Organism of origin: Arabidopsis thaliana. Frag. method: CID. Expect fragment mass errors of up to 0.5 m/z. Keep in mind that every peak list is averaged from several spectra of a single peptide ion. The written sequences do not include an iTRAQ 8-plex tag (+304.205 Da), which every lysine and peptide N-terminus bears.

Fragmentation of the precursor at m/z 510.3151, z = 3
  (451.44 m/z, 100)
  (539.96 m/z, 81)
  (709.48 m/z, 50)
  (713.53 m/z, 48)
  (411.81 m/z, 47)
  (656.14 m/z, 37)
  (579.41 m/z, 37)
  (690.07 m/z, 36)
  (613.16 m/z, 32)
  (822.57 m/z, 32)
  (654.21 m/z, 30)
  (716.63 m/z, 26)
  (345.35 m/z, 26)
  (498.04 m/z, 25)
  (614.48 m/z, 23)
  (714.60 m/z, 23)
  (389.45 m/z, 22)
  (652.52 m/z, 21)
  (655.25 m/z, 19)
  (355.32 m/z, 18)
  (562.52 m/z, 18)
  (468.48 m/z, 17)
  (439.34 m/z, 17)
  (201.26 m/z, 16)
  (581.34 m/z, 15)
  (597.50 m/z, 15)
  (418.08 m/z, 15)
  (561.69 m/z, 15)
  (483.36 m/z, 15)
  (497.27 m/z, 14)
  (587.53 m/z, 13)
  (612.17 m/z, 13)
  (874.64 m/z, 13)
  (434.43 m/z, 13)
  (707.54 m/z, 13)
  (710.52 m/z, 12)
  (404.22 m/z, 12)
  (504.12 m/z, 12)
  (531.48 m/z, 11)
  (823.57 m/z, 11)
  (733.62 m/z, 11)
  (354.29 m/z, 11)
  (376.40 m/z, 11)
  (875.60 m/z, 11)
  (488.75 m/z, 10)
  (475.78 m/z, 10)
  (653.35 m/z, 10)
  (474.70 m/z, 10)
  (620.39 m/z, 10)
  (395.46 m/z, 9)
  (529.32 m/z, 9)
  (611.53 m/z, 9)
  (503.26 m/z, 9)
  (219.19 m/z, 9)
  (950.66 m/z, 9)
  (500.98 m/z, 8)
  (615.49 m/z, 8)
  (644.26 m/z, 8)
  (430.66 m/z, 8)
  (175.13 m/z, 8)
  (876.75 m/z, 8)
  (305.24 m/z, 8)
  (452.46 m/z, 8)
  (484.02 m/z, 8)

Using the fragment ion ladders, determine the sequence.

Precursor record: m/z 510.3151 | charge 3+ | neutral mass 1527.923 Da.

Reading from the C-terminal end, the y series starts at water plus a proton (19.018):
y1 451.44: +432.42 = K(+304.21)
y2 579.41: +127.97 = Q
y3 707.54: +128.13 = Q
Last y -> MH+ (whole peptide): 821.39 = residues left unassigned

b series | from N-terminus | start H+ (1.007):
b1 468.48: +467.47 = Y with the terminal +304.21
b2 581.34: +112.86 = L/I
b3 652.52: +71.18 = A
b4 709.48: +56.96 = G
b5 822.57: +113.09 = L/I
b6 950.66: +128.09 = Q
Delta mass, final b ion to full peptide (MH+ minus water): 560.26 = tentatively K(+304.21) + Q, order unknown

The match is the peptide YIAGLQQK. Its calculated mass is 1527.923 Da. The mass differences alone cannot distinguish L from I.

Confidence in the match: firm, 99%
Fragment ions:
451.44 y1
579.41 y2
707.54 y3
439.34 y5(2+)
468.48 b1
581.34 b2
652.52 b3
709.48 b4
355.32 b4(2+)
822.57 b5
411.81 b5(2+)
950.66 b6
475.78 b6(2+)
539.96 b7(2+)
452.46 y1 M+1
653.35 b3 M+1
710.52 b4 M+1
823.57 b5 M+1